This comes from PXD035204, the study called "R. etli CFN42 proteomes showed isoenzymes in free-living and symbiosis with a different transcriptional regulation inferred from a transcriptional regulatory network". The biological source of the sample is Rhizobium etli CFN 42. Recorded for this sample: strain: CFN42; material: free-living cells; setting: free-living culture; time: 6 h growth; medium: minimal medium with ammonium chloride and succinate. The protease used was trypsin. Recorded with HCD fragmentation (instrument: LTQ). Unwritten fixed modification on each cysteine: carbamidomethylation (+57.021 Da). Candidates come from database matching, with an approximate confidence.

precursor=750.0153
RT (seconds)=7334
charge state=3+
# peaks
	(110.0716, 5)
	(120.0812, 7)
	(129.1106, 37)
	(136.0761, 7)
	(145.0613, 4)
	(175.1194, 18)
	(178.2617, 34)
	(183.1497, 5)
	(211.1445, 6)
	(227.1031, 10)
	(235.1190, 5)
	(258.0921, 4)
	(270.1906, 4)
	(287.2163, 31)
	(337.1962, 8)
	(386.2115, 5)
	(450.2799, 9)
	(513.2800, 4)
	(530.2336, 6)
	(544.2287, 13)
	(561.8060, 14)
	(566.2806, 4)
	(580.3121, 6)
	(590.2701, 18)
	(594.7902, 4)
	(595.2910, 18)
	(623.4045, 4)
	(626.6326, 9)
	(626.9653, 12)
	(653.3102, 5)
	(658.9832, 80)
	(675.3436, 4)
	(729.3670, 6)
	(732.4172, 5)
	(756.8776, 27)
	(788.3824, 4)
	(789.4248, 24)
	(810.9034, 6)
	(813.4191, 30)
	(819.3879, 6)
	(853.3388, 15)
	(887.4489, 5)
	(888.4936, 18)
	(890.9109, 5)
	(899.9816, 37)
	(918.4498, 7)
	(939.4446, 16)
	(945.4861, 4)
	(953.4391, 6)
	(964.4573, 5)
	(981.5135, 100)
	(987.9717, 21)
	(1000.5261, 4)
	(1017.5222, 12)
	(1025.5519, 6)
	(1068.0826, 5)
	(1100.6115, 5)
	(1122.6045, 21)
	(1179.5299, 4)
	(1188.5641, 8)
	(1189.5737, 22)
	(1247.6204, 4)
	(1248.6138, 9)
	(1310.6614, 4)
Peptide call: SGEPPCYFGMPHVNTNALTR
Confidence: 99%
Chemical formula: C97H146N28O30S2
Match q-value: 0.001
Species: Rhizobium etli
Measured neutral mass: 2247.024 Da
Peak labels:
ion	m/z
immonium H	110.07
immonium F	120.08
immonium Y	136.08
b2	145.06
y1	175.12
y7-H2O++	386.21
y9++	513.28
y10++	561.81
y17+++	658.98
y13++	729.37
y7	789.42
y14++	810.90
y8	888.49
y15++	890.91
y16++	939.44
y17++	987.97
y9	1025.55
y10	1122.60
y12	1310.66